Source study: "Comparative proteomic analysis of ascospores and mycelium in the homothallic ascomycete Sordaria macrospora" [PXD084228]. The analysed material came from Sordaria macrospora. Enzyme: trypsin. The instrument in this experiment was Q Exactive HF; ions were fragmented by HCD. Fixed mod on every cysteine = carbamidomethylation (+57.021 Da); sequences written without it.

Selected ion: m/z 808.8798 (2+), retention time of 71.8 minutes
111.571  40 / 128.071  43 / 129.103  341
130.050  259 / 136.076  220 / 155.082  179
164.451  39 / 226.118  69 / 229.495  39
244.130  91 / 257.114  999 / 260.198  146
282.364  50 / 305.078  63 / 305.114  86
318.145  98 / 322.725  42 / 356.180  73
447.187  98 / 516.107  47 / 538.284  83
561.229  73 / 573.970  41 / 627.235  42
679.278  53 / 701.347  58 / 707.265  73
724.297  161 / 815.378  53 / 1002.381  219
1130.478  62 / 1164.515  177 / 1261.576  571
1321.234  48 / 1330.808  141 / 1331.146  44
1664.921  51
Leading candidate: [Formyl]-VEVPGYENYYDKL
Confidence: strong
PTMs: formylation on the N-terminus; Chemical formula: C75H105N15O25; Monoisotopic mass: 1615.7406 Da; Precursor error: +2.7 ppm; Share of listed intensity explained: 60%; Backbone bonds with an ion: 8 of 12; Observed mass: 1615.745 Da
What each peak is:
y2: 260.198
y4: 538.284
y5: 701.347
y6: 815.378
y9: 1164.515
y10: 1261.576
b1: 128.071
b2: 257.114
b3: 356.180
int(PG): 155.082
int(DK): 244.130
int(PGY): 318.145
int(PGYE): 447.187
int(PGYEN): 561.229
immonium Y: 136.076